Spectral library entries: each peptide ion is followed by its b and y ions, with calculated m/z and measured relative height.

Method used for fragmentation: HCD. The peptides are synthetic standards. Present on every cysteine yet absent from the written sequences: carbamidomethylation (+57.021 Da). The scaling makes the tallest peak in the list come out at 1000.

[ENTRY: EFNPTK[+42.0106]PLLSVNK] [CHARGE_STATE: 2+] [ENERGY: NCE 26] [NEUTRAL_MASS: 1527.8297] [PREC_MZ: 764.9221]
MZ & Rel. Int. & Ion \\
569.845 & 1000 & y10++ \\
770.477 & 940 & y7 \\
1138.683 & 680 & y10 \\
626.867 & 310 & y11++ \\
447.256 & 200 & y4 \\
940.583 & 160 & y8 \\
277.118 & 140 & b2 \\
391.161 & 120 & b3 \\
261.156 & 100 & y2 \\
1041.630 & 100 & y9 \\
1252.726 & 90 & y11 \\
560.340 & 70 & y5 \\
759.367 & 70 & b6 \\
360.224 & 40 & y3 \\
147.113 & 30 & y1 \\
470.795 & 30 & y8++ \\
521.319 & 30 & y9++ \\
673.424 & 20 & y6 \\
589.262 & 10 & b5 \\
1082.588 & 10 & b9 \\

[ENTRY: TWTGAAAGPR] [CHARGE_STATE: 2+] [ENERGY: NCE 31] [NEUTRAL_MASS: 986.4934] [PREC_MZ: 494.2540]
MZ & Rel. Int. & Ion \\
700.374 & 1000 & y8 \\
599.326 & 340 & y7 \\
288.134 & 240 & b2 \\
471.267 & 90 & y5 \\
329.193 & 50 & y3 \\
400.230 & 50 & y4 \\
542.305 & 50 & y6 \\
389.182 & 20 & b3 \\

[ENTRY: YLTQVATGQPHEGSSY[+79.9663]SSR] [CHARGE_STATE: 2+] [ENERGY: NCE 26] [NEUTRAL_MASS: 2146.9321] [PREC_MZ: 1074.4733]
MZ & Rel. Int. & Ion \\
1186.453 & 1000 & y10 \\
936.400 & 410 & y17++ \\
962.494 & 280 & b9 \\
1543.617 & 270 & y14 \\
823.298 & 220 & y7 \\
1371.532 & 220 & y12 \\
1472.580 & 220 & y13 \\
1325.648 & 180 & b12 \\
605.329 & 160 & b5 \\
821.846 & 130 & y15++ \\
777.414 & 100 & b7 \\
952.341 & 90 & y8 \\
277.155 & 50 & b2 \\
506.261 & 50 & b4 \\
676.366 & 50 & b6 \\
772.312 & 50 & y14++ \\
1196.606 & 50 & b11 \\
736.794 & 40 & y13++ \\
885.876 & 40 & y16++ \\
1642.686 & 40 & y15 \\

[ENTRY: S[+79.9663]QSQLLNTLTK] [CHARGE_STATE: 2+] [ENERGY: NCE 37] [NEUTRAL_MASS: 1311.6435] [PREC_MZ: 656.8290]
MZ & Rel. Int. & Ion \\
248.160 & 1000 & y2 \\
689.419 & 900 & y6 \\
576.335 & 680 & y5 \\
802.503 & 680 & y7 \\
147.113 & 490 & y1 \\
462.292 & 380 & y4 \\
1017.594 & 310 & y9 \\
361.245 & 250 & y3 \\
930.562 & 250 & y8 \\
296.064 & 130 & b2 \\
383.096 & 70 & b3 \\

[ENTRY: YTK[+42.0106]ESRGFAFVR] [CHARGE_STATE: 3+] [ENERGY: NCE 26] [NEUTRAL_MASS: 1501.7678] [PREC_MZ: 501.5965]
MZ & Rel. Int. & Ion \\
619.836 & 1000 & y10++ \\
670.359 & 890 & y11++ \\
534.783 & 270 & y9++ \\
470.262 & 140 & y8++ \\
265.118 & 100 & b2 \\
175.119 & 30 & y1 \\
421.256 & 30 & y3 \\
696.383 & 30 & y6 \\
426.746 & 20 & y7++ \\
435.224 & 20 & b3 \\

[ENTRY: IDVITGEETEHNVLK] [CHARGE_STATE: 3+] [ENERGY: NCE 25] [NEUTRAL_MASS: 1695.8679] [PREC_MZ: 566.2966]
MZ & Rel. Int. & Ion \\
628.810 & 1000 & y11++ \\
734.886 & 860 & y13++ \\
685.352 & 770 & y12++ \\
792.399 & 730 & y14++ \\
229.118 & 390 & b2 \\
578.286 & 250 & y10++ \\
328.187 & 230 & b3 \\
1256.612 & 60 & y11 \\
1155.564 & 50 & y10 \\
147.113 & 40 & y1 \\
260.197 & 40 & y2 \\
840.457 & 40 & y7 \\
441.271 & 30 & b4 \\
610.367 & 30 & y5 \\
969.500 & 30 & y8 \\
473.308 & 20 & y4 \\
549.775 & 20 & y9++ \\
739.410 & 20 & y6 \\
485.254 & 10 & y8++ \\
542.318 & 10 & b5 \\
1098.543 & 10 & y9 \\

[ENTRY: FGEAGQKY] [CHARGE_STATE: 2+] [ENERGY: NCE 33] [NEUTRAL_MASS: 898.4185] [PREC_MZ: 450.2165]
MZ & Rel. Int. & Ion \\
752.357 & 1000 & y7 \\
205.097 & 820 & b2 \\
310.176 & 680 & y2 \\
566.293 & 530 & y5 \\
495.256 & 330 & y4 \\
334.140 & 280 & b3 \\
695.336 & 280 & y6 \\
182.081 & 180 & y1 \\
405.177 & 70 & b4 \\
438.235 & 50 & y3 \\
283.650 & 20 & y5++ \\
462.198 & 20 & b5 \\
248.132 & 10 & y4++ \\
590.257 & 10 & b6 \\